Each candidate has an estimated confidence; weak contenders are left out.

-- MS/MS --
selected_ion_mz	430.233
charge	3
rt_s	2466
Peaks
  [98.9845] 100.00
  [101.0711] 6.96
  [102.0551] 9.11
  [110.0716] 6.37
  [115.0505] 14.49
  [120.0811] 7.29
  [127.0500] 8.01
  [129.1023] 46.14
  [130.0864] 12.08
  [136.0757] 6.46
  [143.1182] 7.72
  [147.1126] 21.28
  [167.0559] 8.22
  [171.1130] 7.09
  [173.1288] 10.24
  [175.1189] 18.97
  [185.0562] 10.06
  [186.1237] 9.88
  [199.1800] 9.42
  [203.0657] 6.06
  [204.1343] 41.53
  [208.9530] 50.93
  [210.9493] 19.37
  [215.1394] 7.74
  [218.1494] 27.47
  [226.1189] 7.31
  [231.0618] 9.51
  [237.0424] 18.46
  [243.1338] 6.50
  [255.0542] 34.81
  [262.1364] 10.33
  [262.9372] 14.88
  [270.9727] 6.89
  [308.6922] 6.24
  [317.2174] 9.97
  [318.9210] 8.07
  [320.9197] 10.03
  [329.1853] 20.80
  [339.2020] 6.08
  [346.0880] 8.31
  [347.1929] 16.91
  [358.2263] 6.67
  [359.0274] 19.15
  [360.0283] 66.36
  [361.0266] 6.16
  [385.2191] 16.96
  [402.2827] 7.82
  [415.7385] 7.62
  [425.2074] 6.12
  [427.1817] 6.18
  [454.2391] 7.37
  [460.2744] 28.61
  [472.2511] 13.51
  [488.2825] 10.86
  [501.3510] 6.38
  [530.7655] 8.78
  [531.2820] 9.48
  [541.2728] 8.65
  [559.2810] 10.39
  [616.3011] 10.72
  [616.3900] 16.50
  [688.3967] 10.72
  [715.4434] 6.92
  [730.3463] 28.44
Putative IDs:
1. RLDSSGNVIEAK [high]
Elemental formula: C53H93N17O20 | Calculated monoisotopic mass: 1287.6783 Da | Matched intensity: 28% | Bond coverage: 9 of 11 | Neutral mass: 1287.677 Da
Annotated peaks: 147.1126: y1 +K, 218.1494: y2 +A, 347.1929: y3 +E, 460.2744: y4 +I, 385.2191: b3 +RLD, 472.2511: b4 +S, 559.2810: b5 +S, 616.3011: b6 +G, 730.3463: b7 +N, 129.1023: y1-H2O, 130.0864: y1-NH3, 329.1853: y3-H2O, 454.2391: b4-H2O, 541.2728: b5-H2O, 102.0551: immonium E

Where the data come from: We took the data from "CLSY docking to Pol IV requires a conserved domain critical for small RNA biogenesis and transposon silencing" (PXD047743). The sample under study is from Arabidopsis thaliana. Sample details: material: flowers, immunoprecipitated. Digestion of the proteins employed trypsin. The mass spectrometer was Q Exactive.